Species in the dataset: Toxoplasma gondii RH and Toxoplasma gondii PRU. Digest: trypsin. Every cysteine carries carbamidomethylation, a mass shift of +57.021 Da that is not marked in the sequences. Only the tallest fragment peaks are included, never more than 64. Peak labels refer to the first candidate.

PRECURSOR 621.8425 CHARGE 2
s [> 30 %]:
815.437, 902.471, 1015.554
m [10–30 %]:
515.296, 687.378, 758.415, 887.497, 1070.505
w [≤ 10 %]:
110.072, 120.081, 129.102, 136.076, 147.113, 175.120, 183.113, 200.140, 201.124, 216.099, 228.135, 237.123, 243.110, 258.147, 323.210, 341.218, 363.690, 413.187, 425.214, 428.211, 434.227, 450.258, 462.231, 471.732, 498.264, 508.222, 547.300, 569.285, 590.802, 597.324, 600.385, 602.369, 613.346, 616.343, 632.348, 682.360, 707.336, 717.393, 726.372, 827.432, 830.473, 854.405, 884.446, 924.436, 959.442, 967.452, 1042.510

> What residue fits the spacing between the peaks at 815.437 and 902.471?
That is a gap of 87.034, so it matches serine (S) (residue mass 87.032).

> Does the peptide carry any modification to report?
Nope.

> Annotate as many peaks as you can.
mz,ion
175.120,y1
183.113,internal-LS-H2O
200.140,a2
201.124,internal-LS
216.099,internal-SGA
228.135,b2
258.147,internal-LSG
323.210,b3-H2O
341.218,b3
498.264,y5-NH3
515.296,y5
616.343,y6
687.378,y7
758.415,y8
815.437,y9
902.471,y10
1015.554,y11

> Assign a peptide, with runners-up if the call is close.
{"NLLSGAATPSGVR": 0.99}

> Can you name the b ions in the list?
b2 and b3.